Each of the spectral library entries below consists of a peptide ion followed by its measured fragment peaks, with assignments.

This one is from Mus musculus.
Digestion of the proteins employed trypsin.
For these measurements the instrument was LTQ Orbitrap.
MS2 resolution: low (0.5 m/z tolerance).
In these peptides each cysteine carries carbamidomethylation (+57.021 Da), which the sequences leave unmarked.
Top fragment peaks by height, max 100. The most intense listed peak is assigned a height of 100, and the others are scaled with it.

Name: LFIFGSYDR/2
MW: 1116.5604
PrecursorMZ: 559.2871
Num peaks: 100
174.86 2
233.01 34 a2
234.23 3
261.05 62 b2
262.07 8
263.12 9
273.12 2 y2-NH3
318.94 12
329.27 4
337.02 10
338.07 2
357.25 3
374.17 26 b3
375.13 8 b3 M+1
378.36 2
387.37 3
389.31 2
405.18 2
408.26 6
420.17 2
421.16 2
422.32 2
427.09 3
429.27 23 y7^2+
432.10 3
437.14 3
438.24 3
445.02 5
446.50 2
452.02 5
453.16 6 y3
459.95 3
465.01 4
467.15 5
471.27 5
476.09 4
479.33 2
484.16 4
485.10 13
486.05 3
487.26 5
488.38 2
489.43 3
493.35 11 a4
494.45 5
495.97 2
497.02 3
500.27 5
501.88 2
502.63 4
503.34 3
505.23 2
507.95 3
508.77 2
511.41 2
513.28 5
514.21 6
515.11 10
516.10 6
518.12 4
519.23 6
521.27 18 b4
522.34 4 b4 M+1
523.19 5 y4-NH3
524.08 15
527.82 4
528.54 4
529.31 3
530.54 8
531.33 3
532.37 6
537.06 6
537.88 7
538.54 2
540.27 21 y4
541.27 55
542.24 23
543.20 6
545.13 4
550.07 28 precursor-H2O^2+
551.29 14
566.75 3
572.66 3
578.32 4 b5
579.47 3
597.24 71 y5
598.39 21 y5 M+1
647.45 2
648.34 6
687.55 3
726.46 3
744.35 100 y6
745.33 31 y6 M+1
746.55 4
839.33 3
857.43 79 y7
858.47 34 y7 M+1
859.44 4
1004.80 3
1005.69 3
Estimated probability: 99%

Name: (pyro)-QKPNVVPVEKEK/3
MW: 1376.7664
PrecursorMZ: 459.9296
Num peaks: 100
169.13 2
193.14 5
240.03 7
252.99 3
258.29 2
261.67 4
266.21 2
271.08 3
275.62 3
303.01 2
311.17 19
311.86 4
321.27 3
325.15 13 b6^2+
325.96 3
338.33 4
339.09 4
343.17 4
344.30 3
355.38 3
356.29 13 y6-H2O^2+
360.17 2
365.26 66 y6^2+
366.36 4
369.00 3
372.15 2
373.94 4
377.12 3
379.18 2
380.38 2
385.71 3
387.08 2
388.27 6
389.10 4
393.04 3
394.20 2
398.21 3
399.11 3
400.20 5
401.20 4
402.02 4
404.38 5
406.18 2
408.32 3
410.16 3
411.24 4
412.14 3
413.09 4
414.04 7
415.06 15 y7^2+
416.24 11
417.84 3
419.22 3
420.73 2
423.19 6
424.10 11
425.25 5
426.79 2
427.80 4
429.11 8
430.23 7
431.23 7
432.11 5
432.93 3
433.93 3
435.89 4
436.78 3
437.83 9
439.59 2
441.25 33
442.17 50
443.09 9
444.42 11
445.52 7
447.79 9
450.09 9
450.93 48
453.08 4
515.37 3
533.28 7
534.36 5
550.30 89 b5
551.32 23 b5 M+1
552.47 2
569.36 2
570.06 37 y10^2+
571.22 6
586.60 2
588.36 3
616.16 4
617.08 4
625.61 4
632.37 6
633.40 3
649.37 20 b6
650.42 12
653.18 2
729.49 100 y6
730.46 33 y6 M+1
731.65 7
Estimated probability: 99%